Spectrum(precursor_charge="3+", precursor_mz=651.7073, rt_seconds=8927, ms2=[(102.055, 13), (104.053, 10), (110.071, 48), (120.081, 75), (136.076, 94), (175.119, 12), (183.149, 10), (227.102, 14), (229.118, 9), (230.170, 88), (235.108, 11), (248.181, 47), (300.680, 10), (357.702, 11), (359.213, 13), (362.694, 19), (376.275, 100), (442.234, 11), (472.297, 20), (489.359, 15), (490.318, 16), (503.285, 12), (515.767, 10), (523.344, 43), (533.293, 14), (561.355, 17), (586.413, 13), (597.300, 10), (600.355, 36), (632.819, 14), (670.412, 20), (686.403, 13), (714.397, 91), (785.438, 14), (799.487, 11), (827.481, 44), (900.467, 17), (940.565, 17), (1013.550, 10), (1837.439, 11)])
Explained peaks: 102.055 (imm. E), 120.081 (imm. F), 229.118 (internal LD), 230.170 (whole tag), 359.213 (b1), 376.275 (y1), 472.297 (b2), 523.344 (y2), 600.355 (b3), 670.412 (y3), 686.403 (a4), 714.397 (b4), 785.438 (y4), 799.487 (a5), 827.481 (b5), 900.467 (y5), 940.565 (b6), 1013.550 (y6)
Peptide call: [TMT6plex]-ELQNLLLDDFFK[TMT6plex] (very strong)
Mods: a TMT 6/10/11-plex tag on the N-terminus and a TMT 6/10/11-plex tag on K12
Formula: C86[13C]8H147N17[15N]2O25
Calculated monoisotopic mass: 1952.1025 Da
Explained intensity: 60%
Backbone bonds with an ion: 11 of 11
Organism: Mus musculus
Peptide ends: one end was not made by the enzyme
Order taken from the database: none

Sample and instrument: Organism(s): Mus musculus. Recorded for this sample: material: primary lung fibroblasts; tmt channels: control, hypoosmotic, hyperosmotic, low temperature, high temperature (duplicates) mixed in one run. Digestion enzyme: trypsin. Mass spectrometer Q Exactive, fragmentation HCD.